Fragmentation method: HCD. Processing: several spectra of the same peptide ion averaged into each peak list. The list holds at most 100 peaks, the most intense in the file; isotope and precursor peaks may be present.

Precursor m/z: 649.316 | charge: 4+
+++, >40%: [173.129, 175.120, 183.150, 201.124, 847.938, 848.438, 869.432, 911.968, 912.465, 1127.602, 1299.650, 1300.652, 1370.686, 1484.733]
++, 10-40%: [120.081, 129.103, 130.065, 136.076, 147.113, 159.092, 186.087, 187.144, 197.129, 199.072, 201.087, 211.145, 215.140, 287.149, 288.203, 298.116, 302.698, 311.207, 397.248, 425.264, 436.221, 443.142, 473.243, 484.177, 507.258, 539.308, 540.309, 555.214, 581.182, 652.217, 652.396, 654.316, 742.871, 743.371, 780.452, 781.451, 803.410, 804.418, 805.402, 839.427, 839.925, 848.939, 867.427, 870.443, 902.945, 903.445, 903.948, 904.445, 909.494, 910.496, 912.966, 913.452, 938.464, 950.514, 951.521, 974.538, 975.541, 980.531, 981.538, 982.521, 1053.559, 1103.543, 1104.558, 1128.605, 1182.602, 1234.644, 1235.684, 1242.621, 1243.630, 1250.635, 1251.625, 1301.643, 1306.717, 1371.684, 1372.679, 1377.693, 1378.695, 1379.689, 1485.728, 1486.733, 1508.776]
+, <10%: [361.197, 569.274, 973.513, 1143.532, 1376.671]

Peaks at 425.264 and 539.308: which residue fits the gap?
The spacing comes out at 114.044. That corresponds to asparagine (N), residue mass 114.043.

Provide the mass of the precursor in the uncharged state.
2593.235 Da, the result of (m/z minus 1.00728) times 4.

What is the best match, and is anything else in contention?
M(ox)NQPDAVGAPINAGDFAEQINHIR
Reliability: firm
Could also be: nothing close

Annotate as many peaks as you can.
175.12 y1
288.20 y2
425.26 y3
539.31 y4
652.40 y5
780.45 y6
909.49 y7
980.53 y8
1127.60 y9
1242.62 y10
1299.65 y11
1370.69 y12
1484.73 y13
742.87 y13²⁺
847.94 y15²⁺
911.97 y17²⁺
839.43 y15-NH3²⁺
120.08 F immonium
540.31 y4 13C
743.37 y13²⁺ 13C
781.45 y6 13C
839.93 y15-NH3²⁺ 13C
848.44 y15²⁺ 13C
848.94 y15²⁺ 13C2
910.50 y7 13C
912.47 y17²⁺ 13C
912.97 y17²⁺ 13C2
913.45 y17²⁺ 13C3
981.54 y8 13C
1128.61 y9 13C
1243.63 y10 13C
1300.65 y11 13C
1301.64 y11 13C2
1371.68 y12 13C
1372.68 y12 13C2
1485.73 y13 13C
1486.73 y13 13C2